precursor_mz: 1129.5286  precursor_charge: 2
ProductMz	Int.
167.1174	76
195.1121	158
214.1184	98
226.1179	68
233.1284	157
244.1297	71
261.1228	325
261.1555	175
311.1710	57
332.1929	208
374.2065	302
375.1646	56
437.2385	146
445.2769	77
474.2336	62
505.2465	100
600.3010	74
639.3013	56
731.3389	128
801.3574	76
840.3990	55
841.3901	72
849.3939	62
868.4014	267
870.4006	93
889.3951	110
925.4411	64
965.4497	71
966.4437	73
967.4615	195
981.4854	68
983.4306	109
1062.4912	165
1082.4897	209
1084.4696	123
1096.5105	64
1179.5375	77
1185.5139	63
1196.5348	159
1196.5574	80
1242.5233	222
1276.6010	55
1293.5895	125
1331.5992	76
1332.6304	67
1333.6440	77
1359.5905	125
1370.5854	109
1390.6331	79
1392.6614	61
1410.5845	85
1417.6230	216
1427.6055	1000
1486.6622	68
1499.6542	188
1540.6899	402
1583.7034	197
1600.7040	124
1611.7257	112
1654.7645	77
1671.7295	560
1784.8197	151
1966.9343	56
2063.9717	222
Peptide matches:
* VNPYIMIGQGTTFNC(cam)GGLC(cam)R 0.99
Modified residues: carbamidomethylation on C15 and carbamidomethylation on C19
Elemental formula: C96H152N28O29S3
Theoretical neutral mass: 2257.0442 Da
Error: -0.7 ppm
Matched intensity: 39%
Observed mass: 2257.043 Da
Order not fixed by the main ion series: V1-N2, F13-G16, G17-R20
Explained peaks: {"1427.6055": "y13+", "1671.7295": "y15+", "1540.6899": "y14+", "374.2065": "int. PYI", "1242.5233": "y11+", "1784.8197": "y16+", "1084.4696": "y9+", "983.4306": "y8+", "1370.5854": "y12+", "505.2465": "y4+", "214.1184": "b2+", "1410.5845": "y13-NH3+", "965.4497": "y17-H2O++", "1185.5139": "y10+", "474.2336": "b4+", "311.1710": "b3+", "375.1646": "int. NPY"}

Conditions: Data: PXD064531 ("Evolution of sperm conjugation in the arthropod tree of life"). Spermatostyles microdissected from seminal vesicles, sperm removed, solubilised in Laemmli buffer, separated by SDS-PAGE into 4 slices, in-gel trypsin digestion; nanoLC C18 90 min gradient on Orbitrap Fusion Lumos, data-dependent top-20 CID MS/MS. Experimental condition: organism: Cuerna striata; material: spermatostyles (pooled from several males); extract: SDS-PAGE gel slice, in-gel tryptic digest; fraction: gel slice 3. Enzyme used for proteolysis: trypsin. Tandem mass spectra were obtained on Orbitrap Fusion Lumos.